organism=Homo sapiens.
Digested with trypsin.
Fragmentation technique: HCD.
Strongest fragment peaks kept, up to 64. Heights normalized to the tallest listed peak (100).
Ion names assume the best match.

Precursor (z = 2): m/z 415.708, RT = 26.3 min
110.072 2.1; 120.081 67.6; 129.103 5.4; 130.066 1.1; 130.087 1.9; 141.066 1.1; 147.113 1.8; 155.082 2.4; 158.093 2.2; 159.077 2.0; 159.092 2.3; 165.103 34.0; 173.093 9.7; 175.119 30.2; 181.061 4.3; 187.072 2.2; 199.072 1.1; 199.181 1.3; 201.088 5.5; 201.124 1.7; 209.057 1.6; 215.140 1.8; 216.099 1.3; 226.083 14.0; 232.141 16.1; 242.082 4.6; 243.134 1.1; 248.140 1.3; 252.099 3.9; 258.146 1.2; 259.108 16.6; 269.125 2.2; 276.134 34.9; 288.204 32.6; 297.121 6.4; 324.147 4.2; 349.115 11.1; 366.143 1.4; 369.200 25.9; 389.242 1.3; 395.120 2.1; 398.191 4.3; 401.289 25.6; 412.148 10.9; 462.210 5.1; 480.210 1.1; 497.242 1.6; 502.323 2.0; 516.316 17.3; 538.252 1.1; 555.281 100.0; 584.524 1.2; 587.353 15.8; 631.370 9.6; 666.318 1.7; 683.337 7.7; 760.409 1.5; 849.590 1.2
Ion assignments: y1+ +R = 175.119, y2+ +G = 232.141, y3+ +H = 369.200, y4+ +W = 555.281, y5+ +Q = 683.337, b2+ +FQ = 276.134, b3+ +W = 462.210, y1-NH3+ = 158.093, y4-NH3+ = 538.252, y5-NH3+ = 666.318, b2-NH3+ = 259.108, a2+ = 248.140, int WH = 324.147, imm H = 110.072, imm F = 120.081, imm W = 159.092
Sequence: FQWHGR [0.98]
Calculated monoisotopic mass: 829.3984 Da | Explained intensity: 56% | Backbone bonds with an ion: 5 of 5 | Precursor neutral mass: 829.401 Da | Residues whose order the peaks leave open: none